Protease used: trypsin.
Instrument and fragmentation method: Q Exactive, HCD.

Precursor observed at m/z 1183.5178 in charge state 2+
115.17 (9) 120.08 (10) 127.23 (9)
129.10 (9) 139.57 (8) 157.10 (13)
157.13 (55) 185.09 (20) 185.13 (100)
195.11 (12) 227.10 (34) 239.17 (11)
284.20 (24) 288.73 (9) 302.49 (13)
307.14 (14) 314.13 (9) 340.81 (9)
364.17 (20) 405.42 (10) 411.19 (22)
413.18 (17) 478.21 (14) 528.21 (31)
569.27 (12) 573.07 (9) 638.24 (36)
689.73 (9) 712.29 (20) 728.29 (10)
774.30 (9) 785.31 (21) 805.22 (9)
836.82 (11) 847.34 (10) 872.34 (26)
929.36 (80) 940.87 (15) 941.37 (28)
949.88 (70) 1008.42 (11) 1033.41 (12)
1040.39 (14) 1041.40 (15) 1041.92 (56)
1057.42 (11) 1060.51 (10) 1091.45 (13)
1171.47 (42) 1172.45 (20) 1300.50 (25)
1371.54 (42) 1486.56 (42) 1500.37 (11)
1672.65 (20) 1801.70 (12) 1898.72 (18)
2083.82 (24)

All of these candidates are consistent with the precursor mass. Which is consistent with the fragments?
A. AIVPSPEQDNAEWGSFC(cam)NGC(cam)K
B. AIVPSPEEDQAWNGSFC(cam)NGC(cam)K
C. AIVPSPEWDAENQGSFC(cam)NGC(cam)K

Option C, AIVPSPEWDAENQGSFC(cam)NGC(cam)K.

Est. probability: 99%
Ions assigned: y2 +C(cam)K at 307.14; y3 +G at 364.17; y4 +N at 478.21; y5 +C(cam) at 638.24; y6 +F at 785.31; y7 +S at 872.34; y8 +G at 929.36; y9 +Q at 1057.42; y10 +N at 1171.47; y11 +E at 1300.50; y12 +A at 1371.54; y13 +D at 1486.56; y14 +W at 1672.65; y14(2+) at 836.82; y15 +E at 1801.70; y16 +P at 1898.72; y16(2+) at 949.88; y18(2+) +PS at 1041.92; y19(2+) +V at 1091.45; b2 +AI at 185.13; b3 +V at 284.20; y1-H2O at 129.10; y9-NH3 at 1040.39; y16-H2O(2+) at 940.87; y16-NH3(2+) at 941.37; y18-NH3(2+) at 1033.41; a2 at 157.13; int. PS-CO at 157.10; int. PS at 185.09; int. PE at 227.10; int. SPE at 314.13; int. PSPE at 411.19; int. PEW at 413.18; int. PEWD at 528.21; int. PSPEWD at 712.29; int. PEWDAE at 728.29; imm F at 120.08; y9-NH3 M+1 at 1041.40